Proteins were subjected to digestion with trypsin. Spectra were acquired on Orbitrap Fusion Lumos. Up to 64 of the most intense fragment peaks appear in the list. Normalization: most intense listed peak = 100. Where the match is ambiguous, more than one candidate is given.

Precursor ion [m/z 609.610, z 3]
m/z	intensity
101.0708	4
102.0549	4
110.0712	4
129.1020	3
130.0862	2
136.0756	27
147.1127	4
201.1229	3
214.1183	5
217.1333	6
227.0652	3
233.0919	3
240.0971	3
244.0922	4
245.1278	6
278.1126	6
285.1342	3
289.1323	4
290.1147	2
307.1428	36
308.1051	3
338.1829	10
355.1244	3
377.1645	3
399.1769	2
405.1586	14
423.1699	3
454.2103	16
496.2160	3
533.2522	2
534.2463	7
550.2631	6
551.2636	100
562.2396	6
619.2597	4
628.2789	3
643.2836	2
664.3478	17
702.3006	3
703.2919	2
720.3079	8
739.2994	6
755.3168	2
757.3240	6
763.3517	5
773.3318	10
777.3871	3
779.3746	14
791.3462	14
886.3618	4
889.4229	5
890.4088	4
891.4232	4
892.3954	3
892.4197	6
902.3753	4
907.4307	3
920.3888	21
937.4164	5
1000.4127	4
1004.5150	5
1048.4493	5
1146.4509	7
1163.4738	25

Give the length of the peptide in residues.
15 residues in total.

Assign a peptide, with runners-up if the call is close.
YNFHGTAEQDLPFC(cam)K [99%]

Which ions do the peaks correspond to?
101.0708 immonium Q; 102.0549 immonium E; 110.0712 immonium H; 129.1020 y1-H2O+; 130.0862 y1-NH3+; 136.0756 immonium Y; 147.1127 y1+; 217.1333 internal-PF-CO; 244.0922 internal-QD; 245.1278 internal-PF; 278.1126 b2+; 285.1342 internal-FH; 289.1323 y2-H2O+; 290.1147 y2-NH3+; 307.1428 y2+; 308.1051 internal-FC(cam); 399.1769 internal-NFH; 405.1586 internal-PFC(cam); 454.2103 y3+; 533.2522 y4-H2O+; 534.2463 a4+; 551.2636 y4+; 562.2396 b4+; 619.2597 b5+; 664.3478 y5+; 702.3006 b6-H2O+; 720.3079 b6+; 763.3517 a7+; 773.3318 b7-H2O+; 779.3746 y6+; 791.3462 b7+; 889.4229 y7-H2O+; 890.4088 y7-NH3+; 892.3954 a8+; 902.3753 b8-H2O+; 907.4307 y7+; 920.3888 b8+; 1048.4493 b9+; 1146.4509 b10-NH3+; 1163.4738 b10+

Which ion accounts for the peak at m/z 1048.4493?
The peak at m/z 1048.4493 comes from b9+, that is, the first 9 residues (YNFHGTAEQ), charge 1+.

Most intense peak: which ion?
At m/z 551.2636 the ion is y4+, which denotes the last 4 residues (PFCK), charge 1+.

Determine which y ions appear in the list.
y1, y2, y3, y4, y5, y6 and y7.

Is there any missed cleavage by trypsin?
No, none.